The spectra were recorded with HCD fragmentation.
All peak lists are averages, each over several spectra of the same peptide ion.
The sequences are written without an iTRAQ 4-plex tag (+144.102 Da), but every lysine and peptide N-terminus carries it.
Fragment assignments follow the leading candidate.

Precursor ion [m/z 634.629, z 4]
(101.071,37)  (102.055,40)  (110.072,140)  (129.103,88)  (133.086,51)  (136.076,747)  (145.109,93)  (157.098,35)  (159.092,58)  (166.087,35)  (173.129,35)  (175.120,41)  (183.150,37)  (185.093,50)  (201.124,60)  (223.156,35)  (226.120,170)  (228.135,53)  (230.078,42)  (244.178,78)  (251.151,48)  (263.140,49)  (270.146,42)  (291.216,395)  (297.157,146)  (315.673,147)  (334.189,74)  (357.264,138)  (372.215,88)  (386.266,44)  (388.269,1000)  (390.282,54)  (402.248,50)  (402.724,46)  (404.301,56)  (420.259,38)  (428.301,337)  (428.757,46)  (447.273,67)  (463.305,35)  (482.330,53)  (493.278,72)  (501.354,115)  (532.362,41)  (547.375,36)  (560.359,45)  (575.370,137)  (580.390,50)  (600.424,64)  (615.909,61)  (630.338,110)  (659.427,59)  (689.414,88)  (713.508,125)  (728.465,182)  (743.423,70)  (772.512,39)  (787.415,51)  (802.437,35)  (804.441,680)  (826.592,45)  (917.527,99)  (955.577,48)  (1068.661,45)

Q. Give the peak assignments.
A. 101.071 [imm(Q)] | 110.072 [imm(H)] | 136.076 [imm(Y)] | 145.109 [whole tag] | 223.156 [internal-HI-CO] | 226.120 [internal-PQ] | 230.078 [internal-ND] | 244.178 [b1+] | 251.151 [internal-HI] | 291.216 [y1+] | 297.157 [internal-PQA] | 334.189 [internal-PVH] | 357.264 [b2+] | 388.269 [y2+] | 428.301 [b3+] | 447.273 [internal-PVHI] | 463.305 [internal-VHII] | 482.330 [y7++] | 493.278 [internal-PQAPV] | 501.354 [y3+] | 547.375 [a4+] | 560.359 [internal-PVHII] | 575.370 [b4+] | 580.390 [y9++] | 600.424 [y4+] | 615.909 [y10++] | 630.338 [internal-PQAPVH] | 659.427 [internal-PVHIIV] | 689.414 [b5+] | 713.508 [y5+] | 728.465 [y12++] | 787.415 [b6-NH3+] | 804.441 [b6+] | 826.592 [y6+] | 917.527 [b7+]

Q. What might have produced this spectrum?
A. VIAFNDIYPQAPVHIIVIPK [firm, 99%]

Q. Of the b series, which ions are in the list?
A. b1, b2, b3, b4, b5, b6 and b7.